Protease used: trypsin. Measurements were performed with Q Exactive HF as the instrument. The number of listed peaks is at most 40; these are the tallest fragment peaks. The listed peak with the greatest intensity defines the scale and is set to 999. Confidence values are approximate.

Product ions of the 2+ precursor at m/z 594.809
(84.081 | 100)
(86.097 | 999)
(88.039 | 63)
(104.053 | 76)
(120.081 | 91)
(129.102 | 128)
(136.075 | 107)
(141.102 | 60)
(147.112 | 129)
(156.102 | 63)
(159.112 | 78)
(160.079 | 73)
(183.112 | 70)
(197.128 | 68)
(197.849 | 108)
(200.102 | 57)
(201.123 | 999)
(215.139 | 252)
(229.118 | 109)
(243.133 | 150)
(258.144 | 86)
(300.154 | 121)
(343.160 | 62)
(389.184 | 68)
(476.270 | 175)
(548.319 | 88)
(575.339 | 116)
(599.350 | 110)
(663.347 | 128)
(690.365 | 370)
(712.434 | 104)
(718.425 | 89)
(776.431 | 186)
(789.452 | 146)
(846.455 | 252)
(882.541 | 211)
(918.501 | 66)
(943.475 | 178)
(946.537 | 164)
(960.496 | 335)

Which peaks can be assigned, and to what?
147.112 → y1
476.270 → y4
575.339 → y5
690.365 → y6
846.455 → y8
960.496 → y9
229.118 → b2
343.160 → b3
129.102 → y1-18
258.144 → y2-18
943.475 → y9-17
88.039 → a1
201.123 → a2
84.081 → imm K-17
86.097 → imm L/I

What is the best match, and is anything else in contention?
DINGVDVSLEK
Chance of being right: 0.99
Looks chimeric with: IEGIIM[Oxidation]QLQK [z=2] - b2 243.133, b3 300.154, y5 663.347, y6 776.431, y8 946.537